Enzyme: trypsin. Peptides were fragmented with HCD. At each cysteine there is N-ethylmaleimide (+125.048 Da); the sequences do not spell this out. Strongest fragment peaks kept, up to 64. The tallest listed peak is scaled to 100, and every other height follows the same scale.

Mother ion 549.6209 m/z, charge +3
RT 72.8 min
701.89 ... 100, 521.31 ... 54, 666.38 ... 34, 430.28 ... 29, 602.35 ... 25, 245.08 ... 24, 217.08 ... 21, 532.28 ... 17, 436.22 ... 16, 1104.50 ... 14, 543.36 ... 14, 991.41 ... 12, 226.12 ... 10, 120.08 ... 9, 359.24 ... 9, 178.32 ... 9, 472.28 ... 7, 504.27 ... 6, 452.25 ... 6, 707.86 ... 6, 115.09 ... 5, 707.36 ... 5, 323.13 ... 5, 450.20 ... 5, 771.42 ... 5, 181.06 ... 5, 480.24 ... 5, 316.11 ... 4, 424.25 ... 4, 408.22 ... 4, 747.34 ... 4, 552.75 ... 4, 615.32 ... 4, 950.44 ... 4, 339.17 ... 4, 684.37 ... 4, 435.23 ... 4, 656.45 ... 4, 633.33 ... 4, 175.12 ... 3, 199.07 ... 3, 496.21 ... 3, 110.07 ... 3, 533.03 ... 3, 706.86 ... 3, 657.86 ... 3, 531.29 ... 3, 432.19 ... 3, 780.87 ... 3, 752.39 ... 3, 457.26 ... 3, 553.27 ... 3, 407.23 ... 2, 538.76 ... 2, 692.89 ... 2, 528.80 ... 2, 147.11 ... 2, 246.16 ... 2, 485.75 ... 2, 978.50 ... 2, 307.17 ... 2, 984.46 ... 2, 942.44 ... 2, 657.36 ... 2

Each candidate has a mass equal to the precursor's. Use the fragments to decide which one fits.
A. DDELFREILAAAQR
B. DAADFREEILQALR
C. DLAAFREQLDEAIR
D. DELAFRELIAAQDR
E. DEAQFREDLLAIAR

The answer is E. Matches (b and y ions) = 1 for A, 2 for B, 2 for C, 4 for D and 16 for E.

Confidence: 0.99
Labelled peaks:
m/z 175.12: y1
m/z 246.16: y2
m/z 359.24: y3
m/z 430.28: y4
m/z 543.36: y5
m/z 656.45: y6
m/z 602.35: y10^2
m/z 666.38: y11^2
m/z 701.89: y12^2
m/z 245.08: b2
m/z 316.11: b3
m/z 747.34: b6
m/z 991.41: b8
m/z 496.21: b8^2
m/z 1104.50: b9
m/z 552.75: b9^2
m/z 657.36: y11-18^2
m/z 657.86: y11-17^2
m/z 692.89: y12-18^2
m/z 217.08: a2
m/z 120.08: imm(F)